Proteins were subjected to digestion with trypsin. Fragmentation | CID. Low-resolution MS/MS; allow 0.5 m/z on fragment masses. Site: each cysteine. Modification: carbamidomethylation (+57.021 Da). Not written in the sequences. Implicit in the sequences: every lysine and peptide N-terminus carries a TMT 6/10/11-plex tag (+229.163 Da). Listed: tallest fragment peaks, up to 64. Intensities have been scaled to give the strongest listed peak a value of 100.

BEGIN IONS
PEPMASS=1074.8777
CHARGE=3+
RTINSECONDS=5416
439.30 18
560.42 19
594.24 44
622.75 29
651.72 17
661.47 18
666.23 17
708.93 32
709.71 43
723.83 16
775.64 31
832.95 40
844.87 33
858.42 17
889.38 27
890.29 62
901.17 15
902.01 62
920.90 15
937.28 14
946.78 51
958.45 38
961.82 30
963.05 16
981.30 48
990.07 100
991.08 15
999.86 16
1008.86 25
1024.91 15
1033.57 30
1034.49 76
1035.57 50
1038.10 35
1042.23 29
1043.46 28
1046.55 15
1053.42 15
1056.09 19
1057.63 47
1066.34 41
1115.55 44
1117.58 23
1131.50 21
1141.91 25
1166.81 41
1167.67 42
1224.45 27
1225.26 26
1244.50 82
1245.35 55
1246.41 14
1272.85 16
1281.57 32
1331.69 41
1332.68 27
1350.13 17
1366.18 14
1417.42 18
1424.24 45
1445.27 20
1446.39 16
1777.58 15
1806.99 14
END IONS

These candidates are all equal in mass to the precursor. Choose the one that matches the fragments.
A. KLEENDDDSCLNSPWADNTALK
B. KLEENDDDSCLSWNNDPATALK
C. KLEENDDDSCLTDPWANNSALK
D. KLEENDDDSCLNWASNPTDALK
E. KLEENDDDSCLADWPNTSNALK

A

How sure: confident
Fragment assignments:
* 560.42 = y3
* 594.24 = b6++
* 622.75 = y9++
* 651.72 = b7++
* 661.47 = y4
* 666.23 = y10++
* 709.71 = b8++
* 723.83 = y11++
* 775.64 = y5
* 832.95 = b10++
* 889.38 = b11++
* 890.29 = y6
* 937.28 = b12-H2O++
* 946.78 = b12++
* 958.45 = b4
* 990.07 = b13++
* 1131.50 = b15++
* 1166.81 = b16++
* 1224.45 = b17++
* 1244.50 = y9
* 1245.35 = y9 M+1
* 1281.57 = b18++
* 1331.69 = y10
* 1332.68 = y10 M+1
* 1417.42 = b8
* 1424.24 = b21++
* 1777.58 = b11